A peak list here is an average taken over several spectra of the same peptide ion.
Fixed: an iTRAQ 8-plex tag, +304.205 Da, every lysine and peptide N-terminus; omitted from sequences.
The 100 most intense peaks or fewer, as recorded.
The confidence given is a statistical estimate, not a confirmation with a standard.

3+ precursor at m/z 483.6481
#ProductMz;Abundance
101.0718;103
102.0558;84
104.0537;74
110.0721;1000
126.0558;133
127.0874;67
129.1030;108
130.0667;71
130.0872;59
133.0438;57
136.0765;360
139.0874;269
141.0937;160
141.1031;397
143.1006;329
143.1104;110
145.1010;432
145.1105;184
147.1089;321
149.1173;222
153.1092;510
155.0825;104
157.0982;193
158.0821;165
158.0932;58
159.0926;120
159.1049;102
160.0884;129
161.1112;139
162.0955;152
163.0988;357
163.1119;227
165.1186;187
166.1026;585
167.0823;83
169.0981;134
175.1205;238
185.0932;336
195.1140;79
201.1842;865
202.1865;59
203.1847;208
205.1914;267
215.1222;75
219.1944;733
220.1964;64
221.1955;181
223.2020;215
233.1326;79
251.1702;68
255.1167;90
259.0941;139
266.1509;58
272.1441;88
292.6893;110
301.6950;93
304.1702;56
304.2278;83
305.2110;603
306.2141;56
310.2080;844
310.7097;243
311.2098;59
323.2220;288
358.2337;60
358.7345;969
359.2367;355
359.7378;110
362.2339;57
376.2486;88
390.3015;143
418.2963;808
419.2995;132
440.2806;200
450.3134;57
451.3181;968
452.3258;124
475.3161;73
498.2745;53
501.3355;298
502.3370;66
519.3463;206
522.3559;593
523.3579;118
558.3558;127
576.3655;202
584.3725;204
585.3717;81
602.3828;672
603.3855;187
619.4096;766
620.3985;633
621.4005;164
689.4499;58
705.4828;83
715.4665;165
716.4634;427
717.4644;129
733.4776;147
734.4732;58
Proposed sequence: ITTLPPAK
P(correct): 99%
Mods: only the fixed ones | Chemical formula: C53[13C]14H117N15[15N]2O17 | Bonds covered: 7 of 7 | Species: Escherichia coli | Order not fixed by the main ion series: none
Annotation: 451.3181 -> y1, 522.3559 -> y2, 619.4096 -> y3, 310.2080 -> y3^2, 716.4634 -> y4, 358.7345 -> y4^2, 418.2963 -> b1, 519.3463 -> b2, 620.3985 -> b3, 733.4776 -> b4, 301.6950 -> y3-NH3^2, 501.3355 -> b2-H2O, 602.3828 -> b3-H2O, 715.4665 -> b4-H2O, 390.3015 -> a1, 705.4828 -> a4, 266.1509 -> internal PPA, 305.2110 -> intact tag, 306.2141 -> intact tag M+1, 310.7097 -> y3^2 M+1, 311.2098 -> y3^2 M+2, 359.2367 -> y4^2 M+1, 359.7378 -> y4^2 M+2, 419.2995 -> b1 M+1, 452.3258 -> y1 M+1, 502.3370 -> b2-H2O M+1, 523.3579 -> y2 M+1, 603.3855 -> b3-H2O M+1, 621.4005 -> b3 M+1, 717.4644 -> y4 M+1, 734.4732 -> b4 M+1

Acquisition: The sample derives from Escherichia coli. Fragmentation used: HCD.